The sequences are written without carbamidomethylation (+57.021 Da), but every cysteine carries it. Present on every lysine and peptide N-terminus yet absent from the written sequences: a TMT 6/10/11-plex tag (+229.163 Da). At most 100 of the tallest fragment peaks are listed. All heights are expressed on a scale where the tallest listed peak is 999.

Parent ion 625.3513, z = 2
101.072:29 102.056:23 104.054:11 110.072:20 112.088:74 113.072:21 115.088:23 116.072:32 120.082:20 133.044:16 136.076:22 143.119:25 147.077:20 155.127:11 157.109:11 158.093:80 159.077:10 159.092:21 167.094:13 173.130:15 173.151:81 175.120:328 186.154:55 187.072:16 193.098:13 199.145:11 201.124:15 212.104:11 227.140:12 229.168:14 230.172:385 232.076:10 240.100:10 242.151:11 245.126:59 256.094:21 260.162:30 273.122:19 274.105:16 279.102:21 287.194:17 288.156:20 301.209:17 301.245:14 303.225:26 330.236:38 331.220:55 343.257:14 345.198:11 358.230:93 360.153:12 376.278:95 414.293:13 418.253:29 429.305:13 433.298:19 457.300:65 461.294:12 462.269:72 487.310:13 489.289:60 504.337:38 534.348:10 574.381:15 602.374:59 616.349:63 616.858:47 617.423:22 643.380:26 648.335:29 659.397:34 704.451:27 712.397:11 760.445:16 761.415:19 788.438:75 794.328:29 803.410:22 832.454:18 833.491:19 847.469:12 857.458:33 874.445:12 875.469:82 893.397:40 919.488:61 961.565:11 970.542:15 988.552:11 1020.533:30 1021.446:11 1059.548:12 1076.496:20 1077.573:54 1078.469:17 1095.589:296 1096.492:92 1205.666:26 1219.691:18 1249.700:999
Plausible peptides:
- TSAIGESISR	99%
Modifications: only the fixed ones; Elemental formula: C49[13C]4H93N14[15N]O19; Calculated monoisotopic mass: 1248.6877 Da; Error: +0.3 ppm; Intensity explained: 59%; Backbone bonds with an ion: 9 of 9; Precursor neutral mass: 1248.688 Da; Order not shown by the fragments: none
Peak identities:
1249.700 p
230.172 intact tag
175.120 y1
875.469 b7
158.093 y1-NH3
788.438 b6
112.088 imm(R-NH3)
462.269 y4
616.349 p-H2O++
919.488 y9
489.289 b3
602.374 b4
245.126 y2-NH3
331.220 b1
659.397 b5
857.458 b7-H2O
648.335 y6
418.253 b2
303.225 a1
102.056 imm(E)
256.094 int(GES-H2O)
288.156 int(SIS)
761.415 y7
832.454 y8
274.105 int(GES)
760.445 a6
970.542 b8-H2O
574.381 a4
461.294 a3
157.109 y1-H2O
988.552 b8
242.151 int(AIG)

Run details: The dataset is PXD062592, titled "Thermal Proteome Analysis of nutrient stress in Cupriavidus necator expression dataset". Organism of origin: Cupriavidus necator H16. Sample details: strain: H16; material: cells. The protease used was trypsin. The instrument used was Q Exactive. Processing: isotope clusters collapsed and converted to charge 1; other peaks left as measured.